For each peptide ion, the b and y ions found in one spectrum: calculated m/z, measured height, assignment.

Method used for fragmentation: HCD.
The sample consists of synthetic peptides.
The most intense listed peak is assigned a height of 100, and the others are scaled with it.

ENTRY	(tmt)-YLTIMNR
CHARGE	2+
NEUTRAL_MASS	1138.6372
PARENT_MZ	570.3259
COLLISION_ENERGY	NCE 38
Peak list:
• 175.12, 93 = y1
• 289.16, 9 = y2
• 393.23, 53 = b1
• 420.20, 13 = y3
• 506.32, 38 = b2
• 533.29, 11 = y4
• 607.37, 100 = b3
• 634.33, 29 = y5
• 720.45, 72 = b4
• 747.42, 41 = y6
• 851.49, 27 = b5
• 965.53, 21 = b6
END

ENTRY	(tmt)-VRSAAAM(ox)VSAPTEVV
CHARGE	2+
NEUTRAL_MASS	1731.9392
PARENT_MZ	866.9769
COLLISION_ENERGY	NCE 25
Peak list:
• 217.15, 2 = y2
• 329.24, 1 = b1
• 346.20, 2 = y3
• 466.76, 2 = b7++
• 516.30, 3 = b8++
• 544.30, 35 = y5
• 559.81, 4 = b9++
• 595.33, 25 = b10++
• 615.33, 5 = y6
• 643.86, 3 = b11++
• 694.38, 10 = b12++
• 714.45, 2 = b5
• 758.90, 90 = b13++
• 785.48, 3 = b6
• 808.44, 100 = b14++
• 932.52, 3 = b7
• 1031.59, 6 = b8
• 1118.62, 5 = b9
• 1189.66, 31 = b10
• 1387.76, 3 = b12
END

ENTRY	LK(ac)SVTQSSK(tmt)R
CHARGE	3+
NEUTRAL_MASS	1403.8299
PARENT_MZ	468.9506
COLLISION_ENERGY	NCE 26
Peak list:
• 175.12, 2 = y1
• 284.20, 12 = b2
• 371.23, 2 = b3
• 468.28, 26 = y6++
• 517.81, 7 = y7++
• 561.33, 100 = y8++
• 646.38, 18 = y9++
END

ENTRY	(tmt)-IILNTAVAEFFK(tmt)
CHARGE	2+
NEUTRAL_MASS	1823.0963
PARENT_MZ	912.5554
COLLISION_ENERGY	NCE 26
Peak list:
• 343.25, 100 = b1
• 376.28, 43 = y1
• 456.34, 89 = b2
• 523.34, 33 = y2
• 569.42, 72 = b3
• 670.41, 51 = y3
• 683.47, 39 = b4
• 784.51, 38 = b5
• 799.46, 34 = y4
• 855.55, 51 = b6
• 870.49, 83 = y5
• 954.62, 67 = b7
• 969.56, 44 = y6
• 1025.66, 30 = b8
• 1040.60, 45 = y7
• 1141.65, 34 = y8
• 1154.70, 39 = b9
• 1255.69, 59 = y9
• 1301.77, 22 = b10
• 1368.77, 62 = y10
• 1448.84, 22 = b11
• 1481.86, 69 = y11
END

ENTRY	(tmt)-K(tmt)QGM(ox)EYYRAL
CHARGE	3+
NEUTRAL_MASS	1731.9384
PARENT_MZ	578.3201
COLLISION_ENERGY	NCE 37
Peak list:
• 132.10, 45 = y1
• 203.14, 40 = y2
• 294.22, 80 = b1++
• 358.25, 60 = b2++
• 359.24, 20 = y3
• 386.76, 60 = b3++
• 460.28, 20 = b4++
• 522.30, 30 = y4
• 524.80, 100 = b5++
• 587.43, 20 = b1
• 606.33, 70 = b6++
• 685.37, 80 = y5
• 687.86, 20 = b7++
• 814.41, 50 = y6
END

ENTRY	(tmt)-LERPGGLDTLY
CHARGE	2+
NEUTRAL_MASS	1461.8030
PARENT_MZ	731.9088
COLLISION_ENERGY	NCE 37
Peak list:
• 182.08, 6 = y1
• 295.17, 5 = y2
• 343.25, 4 = b1
• 420.25, 3 = b6++
• 472.30, 7 = b2
• 476.79, 2 = b7++
• 534.31, 100 = b8++
• 584.83, 21 = b9++
• 628.40, 5 = b3
• 641.37, 11 = b10++
• 835.42, 4 = y8
• 839.49, 1 = b6
• 952.58, 2 = b7
• 991.52, 4 = y9
• 1067.60, 17 = b8
• 1120.56, 5 = y10
• 1168.65, 6 = b9
• 1281.74, 1 = b10
END

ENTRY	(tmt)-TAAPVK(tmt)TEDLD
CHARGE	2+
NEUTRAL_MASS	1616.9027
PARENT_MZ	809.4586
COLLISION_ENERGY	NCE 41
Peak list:
• 331.22, 61 = b1
• 402.26, 100 = b2
• 473.29, 100 = b3
• 513.84, 18 = b6++
• 564.36, 6 = b7++
• 570.34, 13 = b4
• 628.88, 12 = b8++
• 669.41, 20 = b5
• 686.40, 70 = b9++
• 742.94, 4 = b10++
• 949.50, 12 = y6
• 1145.63, 20 = y8
• 1216.66, 11 = y9
• 1287.70, 5 = y10
END

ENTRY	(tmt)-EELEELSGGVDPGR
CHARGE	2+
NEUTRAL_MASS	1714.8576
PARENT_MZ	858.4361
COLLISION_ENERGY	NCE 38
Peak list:
• 175.12, 14 = y1
• 329.19, 100 = y3
• 359.21, 6 = b1
• 488.26, 9 = b2
• 601.34, 4 = b3
• 730.38, 5 = b4
• 859.42, 7 = b5
• 972.51, 3 = b6
• 1059.54, 1 = b7
• 1173.58, 1 = b9
• 1387.68, 3 = b11
END

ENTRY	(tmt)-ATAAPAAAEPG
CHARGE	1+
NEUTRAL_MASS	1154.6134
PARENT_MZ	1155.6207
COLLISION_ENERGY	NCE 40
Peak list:
• 173.09, 8 = y2
• 301.21, 66 = b1
• 402.26, 73 = b2
• 473.29, 100 = b3
• 544.33, 61 = b4
• 641.38, 7 = b5
• 712.42, 16 = b6
• 783.46, 10 = b7
• 854.49, 3 = b8
END

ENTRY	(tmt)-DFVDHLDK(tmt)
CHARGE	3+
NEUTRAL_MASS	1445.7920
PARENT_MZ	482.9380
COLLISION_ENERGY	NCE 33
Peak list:
• 345.20, 8 = b1
• 371.23, 21 = y4++
• 376.28, 39 = y1
• 422.21, 51 = b5++
• 428.74, 4 = y5++
• 478.76, 5 = b6++
• 491.30, 85 = y2
• 492.27, 8 = b2
• 536.27, 8 = b7++
• 551.81, 3 = y7++
• 591.33, 12 = b3
• 604.39, 52 = y3
• 706.36, 100 = b4
• 741.45, 2 = y4
• 843.42, 8 = b5
• 856.47, 2 = y5
END

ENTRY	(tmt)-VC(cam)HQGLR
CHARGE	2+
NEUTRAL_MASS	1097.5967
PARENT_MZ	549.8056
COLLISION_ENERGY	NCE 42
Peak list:
• 175.12, 100 = y1
• 288.20, 10 = y2
• 329.24, 42 = b1
• 345.22, 22 = y3
• 377.70, 46 = b4++
• 385.69, 5 = y6++
• 406.21, 71 = b5++
• 462.75, 6 = b6++
• 473.28, 16 = y4
• 489.27, 56 = b2
• 610.34, 16 = y5
• 626.33, 50 = b3
• 754.39, 16 = b4
• 770.37, 37 = y6
• 811.41, 20 = b5
END

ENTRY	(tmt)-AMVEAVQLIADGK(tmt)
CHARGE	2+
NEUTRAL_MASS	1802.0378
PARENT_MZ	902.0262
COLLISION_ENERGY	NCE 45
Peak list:
• 301.21, 94 = b1
• 376.28, 11 = y1
• 432.25, 100 = b2
• 433.30, 63 = y2
• 531.32, 48 = b3
• 548.32, 11 = y3
• 619.36, 14 = y4
• 660.36, 95 = b4
• 731.40, 62 = b5
• 830.46, 24 = b6
• 845.53, 4 = y6
• 958.52, 16 = b7
• 973.59, 2 = y7
• 1071.61, 2 = b8
• 1072.66, 1 = y8
END

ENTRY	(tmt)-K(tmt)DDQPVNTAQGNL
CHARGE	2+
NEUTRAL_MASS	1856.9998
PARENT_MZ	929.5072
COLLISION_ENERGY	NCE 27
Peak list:
• 246.14, 6 = y2
• 303.17, 5 = y3
• 431.22, 27 = y4
• 502.26, 12 = y5
• 571.33, 17 = b6++
• 587.43, 8 = b1
• 603.31, 8 = y6
• 628.36, 23 = b7++
• 678.88, 30 = b8++
• 702.46, 23 = b2
• 714.40, 54 = b9++
• 717.35, 12 = y7
• 778.43, 100 = b10++
• 806.94, 37 = b11++
• 817.48, 74 = b3
• 863.96, 58 = b12++
• 913.47, 21 = y9
• 945.54, 33 = b4
• 1041.53, 14 = y10
• 1141.66, 15 = b6
• 1156.56, 2 = y11
• 1255.70, 7 = b7
• 1356.75, 4 = b8
• 1427.79, 6 = b9
END